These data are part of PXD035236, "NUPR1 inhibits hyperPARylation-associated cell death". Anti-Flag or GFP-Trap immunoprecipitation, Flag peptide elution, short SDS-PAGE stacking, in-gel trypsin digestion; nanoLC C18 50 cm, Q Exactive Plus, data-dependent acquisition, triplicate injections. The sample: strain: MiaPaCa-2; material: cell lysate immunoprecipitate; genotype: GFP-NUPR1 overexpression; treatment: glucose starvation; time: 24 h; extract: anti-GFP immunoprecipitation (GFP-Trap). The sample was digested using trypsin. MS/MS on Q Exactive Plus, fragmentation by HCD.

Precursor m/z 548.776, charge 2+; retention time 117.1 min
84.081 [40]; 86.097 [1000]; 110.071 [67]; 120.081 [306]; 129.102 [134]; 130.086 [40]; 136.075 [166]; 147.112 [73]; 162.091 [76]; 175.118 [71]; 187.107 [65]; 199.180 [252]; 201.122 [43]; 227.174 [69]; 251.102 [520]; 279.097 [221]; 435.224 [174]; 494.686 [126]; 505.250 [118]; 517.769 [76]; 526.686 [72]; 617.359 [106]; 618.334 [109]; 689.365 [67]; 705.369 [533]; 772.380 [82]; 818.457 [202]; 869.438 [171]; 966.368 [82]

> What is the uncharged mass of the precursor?
Multiplying (m/z − 1.00728) by 2 gives a neutral mass of 1095.537 Da.

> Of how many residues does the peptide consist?
A total of 9 residues.

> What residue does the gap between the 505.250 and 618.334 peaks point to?
That is a gap of 113.084, so it matches leucine or isoleucine (L/I) (residue mass 113.084).

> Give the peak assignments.
175.118,y1+ +R
505.250,y4+ +C[Carbamidomethyl]GL
618.334,y5+ +I
705.369,y6+ +S
818.457,y7+ +I
279.097,b2+ +DY
251.102,a2+
201.122,internal IS
86.097,immonium L/I
136.075,immonium Y

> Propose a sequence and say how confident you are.
DYISIC[Carbamidomethyl]GLR [99%]